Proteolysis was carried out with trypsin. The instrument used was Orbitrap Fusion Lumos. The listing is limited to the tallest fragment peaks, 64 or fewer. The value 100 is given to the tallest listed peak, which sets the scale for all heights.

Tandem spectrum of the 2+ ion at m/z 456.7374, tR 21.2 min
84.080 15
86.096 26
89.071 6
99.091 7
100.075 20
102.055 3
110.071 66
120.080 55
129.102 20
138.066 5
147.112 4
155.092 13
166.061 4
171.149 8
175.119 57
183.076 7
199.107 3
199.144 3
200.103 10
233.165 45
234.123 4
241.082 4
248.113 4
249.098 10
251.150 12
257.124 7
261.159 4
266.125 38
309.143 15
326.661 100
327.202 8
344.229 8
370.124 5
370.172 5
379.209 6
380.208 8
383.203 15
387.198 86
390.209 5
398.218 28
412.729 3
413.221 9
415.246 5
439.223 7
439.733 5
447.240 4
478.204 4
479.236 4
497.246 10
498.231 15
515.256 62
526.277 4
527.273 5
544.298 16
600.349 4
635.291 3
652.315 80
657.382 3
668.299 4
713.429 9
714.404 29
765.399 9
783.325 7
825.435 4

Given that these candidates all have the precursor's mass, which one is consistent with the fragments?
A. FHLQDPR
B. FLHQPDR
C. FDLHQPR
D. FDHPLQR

Option B, FLHQPDR. Tally of matched b and y ions: 7 for A, 10 for B, 4 for C and 3 for D.

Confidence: secure
Annotation:
| m/z | ion |
|---|---|
| 175.119 | y1 |
| 387.198 | y3 |
| 515.256 | y4 |
| 652.315 | y5 |
| 326.661 | y5^2 |
| 765.399 | y6 |
| 383.203 | y6^2 |
| 261.159 | b2 |
| 398.218 | b3 |
| 526.277 | b4 |
| 370.172 | y3-17 |
| 497.246 | y4-18 |
| 498.231 | y4-17 |
| 635.291 | y5-17 |
| 380.208 | b3-18 |
| 233.165 | a2 |
| 251.150 | internal-LH |
| 266.125 | internal-HQ |
| 379.209 | internal-LHQ |
| 478.204 | internal-HQPD |
| 86.096 | immonium L/I |
| 110.071 | immonium H |
| 120.080 | immonium F |